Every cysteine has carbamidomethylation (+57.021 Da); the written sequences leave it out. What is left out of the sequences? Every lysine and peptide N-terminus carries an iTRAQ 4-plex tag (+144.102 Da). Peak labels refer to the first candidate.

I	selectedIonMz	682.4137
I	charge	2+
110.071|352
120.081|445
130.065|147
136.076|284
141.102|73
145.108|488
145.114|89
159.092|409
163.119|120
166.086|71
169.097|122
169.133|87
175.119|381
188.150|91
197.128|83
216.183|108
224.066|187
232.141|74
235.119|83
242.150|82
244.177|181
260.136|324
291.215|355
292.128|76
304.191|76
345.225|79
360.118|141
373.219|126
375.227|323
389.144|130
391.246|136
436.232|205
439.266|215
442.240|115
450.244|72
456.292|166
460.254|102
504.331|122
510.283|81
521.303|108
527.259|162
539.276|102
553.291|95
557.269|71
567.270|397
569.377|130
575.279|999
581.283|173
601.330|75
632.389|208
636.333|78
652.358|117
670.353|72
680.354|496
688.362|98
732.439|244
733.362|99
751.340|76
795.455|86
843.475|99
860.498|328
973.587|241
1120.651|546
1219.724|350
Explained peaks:
1120.651	y9
145.108	whole tag
120.081	F immonium
175.119	y1
860.498	y7
136.076	Y immonium
732.439	y6
973.587	y8
439.266	y4-NH3
632.389	b4
244.177	b1
456.292	y4
391.246	b2
569.377	y5
504.331	b3
216.183	a1
843.475	y7-NH3
795.455	b5
Peptide: VFLQYLPAIR
Reliability: very high
Mods: only the fixed ones | Molecular formula: C64[13C]3H106N15[15N]O14 | Theoretical neutral mass: 1362.8145 Da | Precursor error: -1.2 ppm | Intensity explained: 36% | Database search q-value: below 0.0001 | Protein's organism: Mus musculus | Order taken from the database: P7-I9

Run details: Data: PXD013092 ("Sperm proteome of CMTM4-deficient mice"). The analysed material came from Mus musculus. Conditions of this sample: material: sperm; itraq mix: Cmtm4 knockout and wild type. Cleaved with trypsin. What were the spectra measured on? Q Exactive.